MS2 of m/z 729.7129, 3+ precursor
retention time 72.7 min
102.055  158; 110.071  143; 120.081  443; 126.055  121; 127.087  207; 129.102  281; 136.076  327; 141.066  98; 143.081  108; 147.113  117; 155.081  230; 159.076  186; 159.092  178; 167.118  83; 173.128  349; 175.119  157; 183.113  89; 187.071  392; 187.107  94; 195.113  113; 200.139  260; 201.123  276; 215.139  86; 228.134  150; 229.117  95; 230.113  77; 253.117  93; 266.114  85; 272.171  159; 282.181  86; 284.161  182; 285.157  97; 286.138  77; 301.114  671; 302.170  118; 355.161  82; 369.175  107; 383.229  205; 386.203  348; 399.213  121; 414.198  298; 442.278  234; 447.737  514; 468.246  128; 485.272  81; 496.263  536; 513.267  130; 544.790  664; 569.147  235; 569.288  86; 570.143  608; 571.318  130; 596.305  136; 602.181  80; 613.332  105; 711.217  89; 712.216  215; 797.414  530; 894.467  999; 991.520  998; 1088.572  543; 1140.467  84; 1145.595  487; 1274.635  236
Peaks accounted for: 175.119 y1 +R | 272.171 y2 +P | 442.278 y4 +GL | 571.318 y5 +E | 797.414 y7 +PE | 399.213 y7(2+) | 894.467 y8 +P | 447.737 y8(2+) | 991.520 y9 +P | 496.263 y9(2+) | 1088.572 y10 +P | 544.790 y10(2+) | 1145.595 y11 +G | 1274.635 y12 +E | 187.071 b2 +GE | 301.114 b3 +N | 414.198 b4 +I | 513.267 b5 +V | 159.076 a2 | 386.203 a4 | 485.272 a5 | 127.087 internal-GP-28 | 155.081 internal-GP | 167.118 internal-PP-28 | 173.128 internal-SL-28 | 183.113 internal-SL-18 | 187.107 internal-VS | 195.113 internal-PP | 200.139 internal-NI-28 | 201.123 internal-SL | 215.139 internal-LT | 228.134 internal-NI | 229.117 internal-VE | 284.161 internal-SLT-18 | 286.138 internal-VEG | 302.170 internal-SLT | 102.055 immonium E
Peptide: GENIVSLTVEGPPPPEEGLPR
Posterior probability: 99%
PTMs: none
Protein's organism: Drosophila melanogaster

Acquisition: Material from Drosophila melanogaster was analysed. Enzyme: trypsin. The measurements used Q Exactive as the mass spectrometer and HCD for fragmentation.